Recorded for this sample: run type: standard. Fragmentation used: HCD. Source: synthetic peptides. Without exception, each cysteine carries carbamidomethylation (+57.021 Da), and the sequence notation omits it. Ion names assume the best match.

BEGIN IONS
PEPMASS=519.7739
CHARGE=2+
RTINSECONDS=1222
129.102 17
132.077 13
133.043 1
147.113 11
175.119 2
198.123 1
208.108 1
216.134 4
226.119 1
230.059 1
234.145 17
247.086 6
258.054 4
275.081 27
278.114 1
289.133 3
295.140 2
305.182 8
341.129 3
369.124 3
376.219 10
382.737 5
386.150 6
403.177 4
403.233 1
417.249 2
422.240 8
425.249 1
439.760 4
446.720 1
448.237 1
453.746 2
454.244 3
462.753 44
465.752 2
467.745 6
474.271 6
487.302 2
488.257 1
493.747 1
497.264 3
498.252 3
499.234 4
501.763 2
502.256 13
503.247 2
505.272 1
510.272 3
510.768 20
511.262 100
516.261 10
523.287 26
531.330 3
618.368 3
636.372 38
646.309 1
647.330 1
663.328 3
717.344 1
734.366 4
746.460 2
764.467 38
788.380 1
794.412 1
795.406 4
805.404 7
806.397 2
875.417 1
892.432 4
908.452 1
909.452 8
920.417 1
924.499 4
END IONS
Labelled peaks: y1 +K 147.113, y2 +S 234.145, y3 +A 305.182, y4 +A 376.219, y5 +F 523.287, y6 +L 636.372, y7 +K 764.467, y7 2+ 382.737, y8 +C 924.499, y8 2+ 462.753, b2 +NC 275.081, b3 +K 403.177, b4 +L 516.261, b5 +F 663.328, b6 +A 734.366, b7 +A 805.404, b8 +S 892.432, b8 2+ 446.720, y1-H2O 129.102, y2-H2O 216.134, y5-H2O 505.272, y6-H2O 618.368, y7-H2O 746.460, y8-H2O 2+ 453.746, y8-NH3 2+ 454.244, b2-NH3 258.054, b3-NH3 386.150, b4-H2O 498.252, b4-NH3 499.234, b5-NH3 646.309, b6-NH3 717.344, b7-NH3 788.380, b8-NH3 875.417, a2 247.086, precursor-H2O 2+ 510.768, precursor-NH3 2+ 511.262, int CK 289.133, int LFAA 403.233, Imm-C(cam) 133.043
Match: NCKLFAASK (confident, 99%)
Modifications: only the fixed ones | Chemical formula: C45H75N13O13S | Theoretical neutral mass: 1037.5328 Da | Precursor error: +0.4 ppm | Share of listed intensity explained: 80% | Cleavages seen: 8 of 8 | Measured neutral mass: 1037.533 Da | Stretches of unproven order: none